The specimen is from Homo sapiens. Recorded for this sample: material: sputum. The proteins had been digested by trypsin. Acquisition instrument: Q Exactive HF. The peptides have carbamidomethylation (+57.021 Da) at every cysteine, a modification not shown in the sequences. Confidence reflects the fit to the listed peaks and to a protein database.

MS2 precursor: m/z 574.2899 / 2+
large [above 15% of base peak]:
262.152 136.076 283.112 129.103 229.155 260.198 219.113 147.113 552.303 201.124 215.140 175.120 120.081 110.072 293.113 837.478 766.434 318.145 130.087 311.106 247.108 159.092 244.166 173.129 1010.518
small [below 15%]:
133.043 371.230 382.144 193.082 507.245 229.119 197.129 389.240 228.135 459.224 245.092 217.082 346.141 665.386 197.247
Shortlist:
  M(+15.99)YATIYELK (99%)
Mods: oxidation on M1
Formula: C53H82N10O16S
Mass error: +1.9 ppm
Cleavages seen: 7 of 8
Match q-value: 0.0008
Annotation: 129.103 [y1-H2O]; 130.087 [y1-NH3]; 136.076 [imm Y]; 147.113 [y1]; 247.108 [b2-CH4SO]; 260.198 [y2]; 283.112 [a2]; 311.106 [b2]; 318.145 [b3-CH4SO]; 371.230 [y3-H2O]; 382.144 [b3]; 389.240 [y3]; 507.245 [internal-TIYE]; 552.303 [y4]; 665.386 [y5]; 766.434 [y6]; 837.478 [y7]